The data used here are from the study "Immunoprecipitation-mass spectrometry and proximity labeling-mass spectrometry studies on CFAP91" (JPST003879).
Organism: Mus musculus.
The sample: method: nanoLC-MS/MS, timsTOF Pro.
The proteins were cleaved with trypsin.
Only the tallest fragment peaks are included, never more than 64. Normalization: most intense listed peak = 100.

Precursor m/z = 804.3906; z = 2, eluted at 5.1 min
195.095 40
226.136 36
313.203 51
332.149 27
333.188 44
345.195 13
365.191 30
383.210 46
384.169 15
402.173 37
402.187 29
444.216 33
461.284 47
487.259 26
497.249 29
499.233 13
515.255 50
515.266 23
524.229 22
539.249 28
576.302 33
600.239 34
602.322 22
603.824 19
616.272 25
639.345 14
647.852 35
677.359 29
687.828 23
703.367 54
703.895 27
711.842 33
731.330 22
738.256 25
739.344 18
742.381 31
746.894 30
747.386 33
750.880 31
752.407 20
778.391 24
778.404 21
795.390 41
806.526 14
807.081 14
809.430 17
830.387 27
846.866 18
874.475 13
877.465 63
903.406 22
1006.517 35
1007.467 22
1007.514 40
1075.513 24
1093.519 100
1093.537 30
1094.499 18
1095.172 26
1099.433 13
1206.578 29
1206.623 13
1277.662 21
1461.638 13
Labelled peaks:
461.284 → y4
576.302 → y5
677.359 → y6
778.391 → y7
877.465 → y8
1006.517 → y9
1093.537 → y10
1206.623 → y11
603.824 → y11²⁺
1277.662 → y12
639.345 → y12²⁺
703.367 → y13²⁺
746.894 → y14²⁺
515.255 → b5
731.330 → b7
830.387 → b8
1075.513 → y10-H2O
795.390 → precursor-H2O²⁺
1007.514 → y9 iso1
Proposed peptides:
- DSQALSEVTTDKGEK, 99%
Modified residues: none
Explained intensity: 33%
Cleavages seen: 11 of 14
Protein match: Pericentrin (Pcnt, P48725)
Protein positions: 2070-2084
Taxon: Mus musculus
Stretches of unproven order: K12-K15